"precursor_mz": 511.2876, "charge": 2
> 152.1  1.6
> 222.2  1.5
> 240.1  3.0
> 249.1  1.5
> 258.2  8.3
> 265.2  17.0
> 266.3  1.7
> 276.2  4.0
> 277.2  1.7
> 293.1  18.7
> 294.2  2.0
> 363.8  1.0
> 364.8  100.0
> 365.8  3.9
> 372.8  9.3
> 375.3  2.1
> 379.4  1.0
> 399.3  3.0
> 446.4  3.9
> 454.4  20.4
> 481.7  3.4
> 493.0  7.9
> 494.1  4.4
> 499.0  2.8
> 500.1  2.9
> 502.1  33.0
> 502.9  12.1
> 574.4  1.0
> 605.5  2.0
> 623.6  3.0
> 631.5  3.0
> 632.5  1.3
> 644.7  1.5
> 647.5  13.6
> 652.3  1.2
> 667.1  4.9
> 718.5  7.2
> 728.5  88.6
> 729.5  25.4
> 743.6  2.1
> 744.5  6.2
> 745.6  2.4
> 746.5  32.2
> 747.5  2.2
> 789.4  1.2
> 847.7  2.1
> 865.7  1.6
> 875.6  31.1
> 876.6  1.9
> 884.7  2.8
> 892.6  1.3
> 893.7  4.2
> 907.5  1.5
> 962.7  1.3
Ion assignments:
276.2 → y2 +EK
375.3 → y3 +V
623.6 → y5 +TF
399.3 → b3 +RLE
647.5 → b5 +TF
746.5 → b6 +V
875.6 → b7 +E
258.2 → y2-H2O
728.5 → b6-H2O
718.5 → a6
502.1 → p-H2O(2+)
747.5 → b6 isotope
876.6 → b7 isotope
Proposed sequence: RLETFVEK, 0.99
Modifications: none
Elemental formula: C46H76N12O14
Calculated monoisotopic mass: 1020.5604 Da
Error: +0.2 ppm
Bonds covered: 4 of 7
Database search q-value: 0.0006
From protein: ABC transporter, ATP-binding protein (NWMN_1954, A0A0H3K9N2)
Species: Staphylococcus aureus
Observed mass: 1020.561 Da
Stretches of unproven order: R1-E3, T4-F5

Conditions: The sample material stems from Staphylococcus aureus subsp. aureus str. Newman. The sample: strain: Newman; material: cells; medium: chemically defined medium without methionine; treatment: methionine addition after methionine deprivation; dose: 10 mM methionine. The enzyme used for digestion was trypsin. Low-resolution MS/MS; allow 0.5 m/z on fragment masses.